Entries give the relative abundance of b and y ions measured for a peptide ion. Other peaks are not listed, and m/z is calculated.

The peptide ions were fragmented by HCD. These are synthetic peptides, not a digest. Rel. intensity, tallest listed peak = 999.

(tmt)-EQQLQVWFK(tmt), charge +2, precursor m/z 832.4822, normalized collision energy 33
359.213 <679> "b1+"
376.276 <999> "y1+"
487.271 <450> "b2+"
523.344 <789> "y2+"
615.330 <599> "b3+"
709.423 <939> "y3+"
728.414 <450> "b4+"
808.492 <390> "y4+"
856.473 <699> "b5+"
936.550 <270> "y5+"
955.541 <549> "b6+"
1049.635 <170> "y6+"
1141.620 <170> "b7+"
1177.693 <80> "y7+"
1288.689 <120> "b8+"
1305.752 <100> "y8+"

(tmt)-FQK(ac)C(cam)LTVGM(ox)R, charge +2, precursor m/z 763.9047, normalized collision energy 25
175.119 <769> "y1+"
377.239 <999> "b1+"
379.176 <330> "y3+"
478.244 <180> "y4+"
505.297 <719> "b2+"
525.286 <300> "b6++"
579.292 <270> "y5+"
675.403 <739> "b3+"
835.433 <350> "b4+"
852.407 <250> "y7+"
948.517 <480> "b5+"
1022.512 <280> "y8+"
1049.565 <719> "b6+"
1148.634 <699> "b7+"
1150.571 <370> "y9+"
1205.655 <300> "b8+"
1352.690 <210> "b9+"

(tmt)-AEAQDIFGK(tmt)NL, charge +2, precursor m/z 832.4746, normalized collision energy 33
301.207 <280> "b1+"
430.250 <529> "b2+"
501.287 <240> "b3+"
603.403 <110> "y3+"
629.346 <230> "b4+"
660.424 <390> "y4+"
709.906 <549> "b9++"
744.373 <999> "b5+"
766.927 <509> "b10++"
807.493 <430> "y5+"
857.457 <360> "b6+"
920.577 <539> "y6+"
1004.525 <190> "b7+"
1035.604 <180> "y7+"
1061.547 <50> "b8+"
1163.662 <130> "y8+"
1234.699 <220> "y9+"
1363.742 <140> "y10+"

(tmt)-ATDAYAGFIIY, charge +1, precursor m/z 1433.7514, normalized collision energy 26
301.207 <30> "b1+"
402.255 <20> "b2+"
517.282 <220> "b3+"
588.319 <130> "b4+"
751.382 <300> "b5+"
822.419 <370> "b6+"
879.441 <230> "b7+"
1026.509 <719> "b8+"
1139.593 <999> "b9+"
1252.677 <819> "b10+"

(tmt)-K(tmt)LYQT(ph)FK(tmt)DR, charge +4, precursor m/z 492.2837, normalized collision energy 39
175.119 <999> "y1+"
290.146 <50> "y2+"
294.218 <260> "b1++"
324.206 <40> "y3++"
350.760 <280> "b2++"
397.740 <240> "y4++"
432.291 <440> "b3++"
496.321 <260> "b4++"
559.663 <100> "b7+++"
794.472 <30> "y4+"

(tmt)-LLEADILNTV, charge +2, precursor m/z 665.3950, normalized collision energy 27
219.134 <370> "y2+"
333.177 <120> "y3+"
456.338 <40> "b2+"
585.381 <90> "b3+"
771.445 <729> "b5+"
884.529 <999> "b6+"
997.613 <779> "b7+"
1111.656 <230> "b8+"

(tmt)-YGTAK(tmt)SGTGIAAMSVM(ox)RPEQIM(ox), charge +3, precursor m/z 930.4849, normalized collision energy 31
166.053 <111> "y1+"
393.234 <222> "b1+"
490.302 <222> "b5++"
562.329 <111> "b7++"
612.853 <222> "b8++"
633.291 <111> "y5+"
641.364 <555> "b9++"
697.906 <888> "b10++"
733.424 <999> "b11++"
768.943 <777> "b12++"
834.463 <444> "b13++"
877.979 <333> "b14++"
927.513 <222> "b15++"

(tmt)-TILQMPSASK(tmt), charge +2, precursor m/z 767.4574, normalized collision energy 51
331.218 <999> "b1+"
376.276 <110> "y1+"
444.302 <519> "b2+"
463.308 <80> "y2+"
534.345 <40> "y3+"
557.386 <250> "b3+"
621.377 <40> "y4+"
685.445 <110> "b4+"
718.430 <70> "y5+"

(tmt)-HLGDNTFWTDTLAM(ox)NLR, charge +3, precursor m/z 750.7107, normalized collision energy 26
175.119 <169> "y1+"
288.203 <78> "y2+"
367.229 <52> "b1+"
383.706 <234> "b5++"
402.246 <130> "y3+"
434.230 <999> "b6++"
480.313 <65> "b2+"
507.764 <467> "b7++"
549.281 <260> "y4+"
600.804 <597> "b8++"
618.806 <156> "y10++"
620.318 <973> "y5+"
651.327 <311> "b9++"
652.362 <143> "b4+"
692.340 <65> "y11++"
708.841 <415> "b10++"
733.403 <428> "y6+"
742.864 <39> "y12++"
759.365 <363> "b11++"
766.405 <130> "b5+"
815.907 <104> "b12++"
834.450 <363> "y7+"
851.425 <91> "b13++"
867.452 <311> "b6+"
949.477 <675> "y8+"
1014.521 <869> "b7+"
1050.525 <869> "y9+"
1200.600 <117> "b8+"
1236.604 <454> "y10+"
1383.673 <65> "y11+"

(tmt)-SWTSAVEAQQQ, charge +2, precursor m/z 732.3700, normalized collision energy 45
147.076 <450> "y1+"
275.135 <40> "y2+"
317.202 <679> "b1+"
503.282 <420> "b2+"
604.329 <470> "b3+"
691.361 <899> "b4+"
762.398 <999> "b5+"
861.467 <270> "b6+"
990.509 <140> "b7+"
1061.547 <20> "b8+"

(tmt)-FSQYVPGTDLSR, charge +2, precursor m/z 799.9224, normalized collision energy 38
175.119 <440> "y1+"
262.151 <90> "y2+"
375.235 <999> "y3+"
377.239 <380> "b1+"
464.271 <240> "b2+"
490.262 <60> "y4+"
592.329 <519> "b3+"
648.331 <40> "y6+"
745.384 <490> "y7+"
755.393 <679> "b4+"
844.452 <110> "y8+"
854.461 <450> "b5+"
1007.516 <100> "y9+"
1008.535 <40> "b7+"
1135.574 <50> "y10+"
1222.606 <180> "y11+"
1224.610 <80> "b9+"
1424.726 <40> "b11+"

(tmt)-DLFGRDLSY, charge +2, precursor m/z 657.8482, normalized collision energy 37
182.081 <243> "y1+"
269.113 <300> "y2+"
345.197 <599> "b1+"
409.740 <228> "b5++"
458.281 <342> "b2+"
467.253 <970> "b6++"
523.795 <143> "b7++"
567.311 <385> "b8++"
605.350 <542> "b3+"
653.325 <43> "y5+"
662.371 <285> "b4+"
710.347 <157> "y6+"
857.415 <314> "y7+"
933.499 <43> "b6+"
970.499 <999> "y8+"

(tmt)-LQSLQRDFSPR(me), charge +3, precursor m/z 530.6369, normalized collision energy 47
189.135 <929> "y1+"
286.187 <460> "y2+"
343.254 <859> "b1+"
373.219 <270> "y3+"
396.212 <30> "y6++"
460.241 <30> "y7++"
471.313 <999> "b2+"
478.298 <40> "b6++"
516.783 <20> "y8++"
520.288 <769> "y4+"
535.811 <350> "b7++"
558.345 <909> "b3+"
560.299 <20> "y9++"
609.346 <50> "b8++"
624.328 <50> "y10++"
635.315 <290> "y5+"
652.862 <40> "b9++"
671.429 <150> "b4+"
799.488 <50> "b5+"
1032.558 <30> "y8+"
1119.591 <30> "y9+"